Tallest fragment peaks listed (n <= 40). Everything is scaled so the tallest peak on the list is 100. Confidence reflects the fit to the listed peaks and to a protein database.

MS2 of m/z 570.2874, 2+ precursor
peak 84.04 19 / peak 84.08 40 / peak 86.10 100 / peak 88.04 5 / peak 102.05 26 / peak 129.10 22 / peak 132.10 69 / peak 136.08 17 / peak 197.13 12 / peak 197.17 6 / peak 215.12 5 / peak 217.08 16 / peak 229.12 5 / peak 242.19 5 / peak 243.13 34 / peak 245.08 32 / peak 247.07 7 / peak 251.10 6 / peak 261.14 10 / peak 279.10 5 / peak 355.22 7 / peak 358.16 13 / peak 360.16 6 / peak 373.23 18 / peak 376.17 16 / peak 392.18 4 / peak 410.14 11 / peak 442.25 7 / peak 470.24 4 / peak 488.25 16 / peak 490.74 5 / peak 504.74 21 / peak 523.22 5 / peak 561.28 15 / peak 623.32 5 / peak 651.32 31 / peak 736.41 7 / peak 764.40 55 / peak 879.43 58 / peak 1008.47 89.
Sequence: KLMDYIDEL
Estimated confidence: 99%
Mods: none; Elemental formula: C51H82N10O17S; Precursor mass error: +2.0 ppm; Share of listed intensity explained: 93%; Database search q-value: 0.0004; Measured neutral mass: 1138.560 Da; Order not shown by the fragments: K1-L2
Peak labels:
peak 84.04 19 imm E-H2O / peak 84.08 40 imm K-NH3 / peak 86.10 100 imm L/I / peak 88.04 5 imm D / peak 102.05 26 imm E / peak 129.10 22 unknown / peak 132.10 69 y1 / peak 136.08 17 imm Y / peak 197.13 12 unknown / peak 197.17 6 unknown / peak 215.12 5 unknown / peak 217.08 16 int. DE-CO / peak 229.12 5 int. ID / peak 242.19 5 b2 / peak 243.13 34 y2-H2O / peak 245.08 32 int. DE / peak 247.07 7 int. MD / peak 251.10 6 int. DY-CO / peak 261.14 10 y2 / peak 279.10 5 int. DY / peak 355.22 7 b3-H2O / peak 358.16 13 y3-H2O / peak 360.16 6 int. LMD / peak 373.23 18 b3 / peak 376.17 16 y3 / peak 392.18 4 int. DYI / peak 410.14 11 int. MDY / peak 442.25 7 unknown / peak 470.24 4 b4-H2O / peak 488.25 16 b4 / peak 490.74 5 unknown / peak 504.74 21 b8++ / peak 523.22 5 int. LMDY / peak 561.28 15 precursor-H2O++ / peak 623.32 5 a5 / peak 651.32 31 b5 / peak 736.41 7 a6 / peak 764.40 55 b6 / peak 879.43 58 b7 / peak 1008.47 89 b8.

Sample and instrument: Material from Homo sapiens was analysed. The sample: run type: fraction series; strain: SK-N-MC expressing HLA-A*02:01; material: cells; health: Ewing sarcoma; treatment: interferon gamma; dose: 100 IU/mL; time: 24 h; extract: HLA class I peptides (bb7.2 immunoprecipitation); fraction: 8. The peptides went into the measurement without being digested by a protease. Instrument = Orbitrap Fusion; fragmentation = HCD.